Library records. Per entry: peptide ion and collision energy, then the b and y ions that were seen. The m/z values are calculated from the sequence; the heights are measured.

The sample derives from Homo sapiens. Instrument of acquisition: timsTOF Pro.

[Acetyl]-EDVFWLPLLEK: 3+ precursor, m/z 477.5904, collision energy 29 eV
276.1554:81 y2
300.1918:60 y5^2+
389.2395:98 y3
502.3235:31 y4
599.3763:100 y5
712.4603:44 y6
719.3035:47 b5
832.3876:82 b6
1042.5244:51 b8
1155.6085:73 b9

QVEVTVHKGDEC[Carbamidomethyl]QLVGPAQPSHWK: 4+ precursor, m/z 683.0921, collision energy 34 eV
327.6715:100 y5^2+
357.1768:37 b3
456.2453:45 b4
470.2510:30 y3
475.7458:53 y8^2+
557.2831:31 y4
654.3358:17 y5
691.8221:63 b12^2+
755.8514:28 b13^2+
782.3944:22 y6
818.8987:45 y14^2+
853.4315:54 y7
950.4843:21 y8
1007.5057:55 y9
1106.5741:47 y10
1347.7168:25 y12

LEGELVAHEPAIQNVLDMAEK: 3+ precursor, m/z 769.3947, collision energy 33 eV
243.1339:5 b2
429.1980:34 b4
489.7482:51 b9^2+
524.2606:39 y9^2+
542.2820:50 b5
573.7931:50 b11^2+
580.8026:48 y10^2+
593.2599:35 y5
630.3351:44 b12^2+
641.3505:18 b6
664.8476:20 y12^2+
706.3440:87 y6
751.3859:49 b14^2+
797.8983:45 y14^2+
800.9201:33 b15^2+
805.4124:38 y7
833.4169:57 y15^2+
882.9511:100 y16^2+
919.4553:71 y8
939.4931:39 y17^2+
978.4891:5 b9
1004.0144:43 y18^2+
1016.0144:34 b19^2+
1032.5251:40 y19^2+
1047.5139:38 y9
1075.5419:53 b10
1097.0464:44 y20^2+
1146.5790:27 b11
1259.6631:34 b12
1328.6879:63 y12
1387.7216:27 b13

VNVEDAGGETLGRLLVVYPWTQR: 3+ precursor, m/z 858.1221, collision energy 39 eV
557.2566:68 b5
590.3045:56 y4
649.8204:92 b13^2+
687.3573:52 y5
706.3624:73 b14^2+
762.9045:59 b15^2+
850.4206:63 y6
871.3792:32 b9
949.4890:79 y7
1048.5575:31 y8
1161.6415:100 y9
1199.6237:47 b22^2+
1298.6335:65 b13